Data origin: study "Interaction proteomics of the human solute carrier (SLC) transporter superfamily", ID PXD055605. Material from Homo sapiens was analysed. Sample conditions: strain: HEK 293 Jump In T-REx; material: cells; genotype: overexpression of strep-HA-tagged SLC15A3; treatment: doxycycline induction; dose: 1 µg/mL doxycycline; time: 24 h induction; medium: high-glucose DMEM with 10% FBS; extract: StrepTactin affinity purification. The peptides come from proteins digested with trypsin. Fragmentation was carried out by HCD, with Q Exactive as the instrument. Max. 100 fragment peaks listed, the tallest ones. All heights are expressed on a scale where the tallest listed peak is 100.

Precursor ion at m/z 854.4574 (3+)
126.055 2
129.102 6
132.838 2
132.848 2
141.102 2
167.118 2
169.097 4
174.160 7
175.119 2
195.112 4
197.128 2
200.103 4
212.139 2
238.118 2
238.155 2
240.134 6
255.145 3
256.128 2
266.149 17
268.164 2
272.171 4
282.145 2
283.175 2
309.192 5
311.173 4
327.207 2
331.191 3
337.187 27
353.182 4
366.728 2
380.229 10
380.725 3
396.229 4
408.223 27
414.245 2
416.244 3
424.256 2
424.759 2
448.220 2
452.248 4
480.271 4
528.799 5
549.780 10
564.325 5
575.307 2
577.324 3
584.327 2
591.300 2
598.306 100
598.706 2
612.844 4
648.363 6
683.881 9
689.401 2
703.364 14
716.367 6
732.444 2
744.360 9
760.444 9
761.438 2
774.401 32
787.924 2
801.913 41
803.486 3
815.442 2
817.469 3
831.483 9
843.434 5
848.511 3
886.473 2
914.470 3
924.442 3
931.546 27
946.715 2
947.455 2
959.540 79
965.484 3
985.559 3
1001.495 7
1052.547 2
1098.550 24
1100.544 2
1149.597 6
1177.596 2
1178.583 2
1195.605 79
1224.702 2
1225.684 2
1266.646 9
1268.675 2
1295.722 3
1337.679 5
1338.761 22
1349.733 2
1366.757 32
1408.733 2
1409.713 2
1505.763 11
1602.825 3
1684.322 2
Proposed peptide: AAPRPAPVAQPPAAAPPSAVGSS(fo)AAAPR, very low; alternatively AAPRPAPVAQPPAAAPPSAVGS(fo)SAAAPR, very low; alternatively AAPRPAPVAQPPAAAPPS(fo)AVGSSAAAPR, very low
The peaks do not settle the modification site.
Fragment ions (first sequence): 141.10 int(AP-CO) | 167.12 int(PP-CO) | 169.10 int(AP) | 175.12 y1 | 195.11 int(PP) | 197.13 int(PV) | 200.10 int(AQ) | 212.14 a3 | 238.12 int(PSA-H2O) | 240.13 b3 | 255.15 y2-NH3 | 256.13 int(PSA) | 266.15 int(PAP) | 268.16 int(APV) | 272.17 y2 | 282.15 int(PPS) | 311.17 int(PAAA) | 331.19 b7^2 | 337.19 int(PPAA) | 353.18 int(APPS) | 380.73 b8^2 | 408.22 int(PPAAA) | 414.25 y4 | 416.24 b9^2 | 452.25 int(PPSAV) | 480.27 b10^2 | 528.80 b11^2 | 549.78 y12^2 | 564.33 b6 | 577.32 b12^2 | 598.31 y13^2 | 612.84 b13^2 | 648.36 b14^2 | 683.88 b15^2 | 744.36 y8 | 760.44 b8 | 801.91 y18^2 | 803.49 a9 | 815.44 b18-H2O^2 | 831.48 b9 | 843.43 y9 | 914.47 y10 | 931.55 a10 | 959.54 b10 | 1001.50 y11 | 1098.55 y12 | 1177.60 y13-H2O | 1178.58 y13-NH3 | 1195.61 y13 | 1266.65 y14 | 1295.72 b14 | 1337.68 y15 | 1338.76 a15 | 1349.73 b15-NH3 | 1366.76 b15 | 1505.76 y17 | 1602.83 y18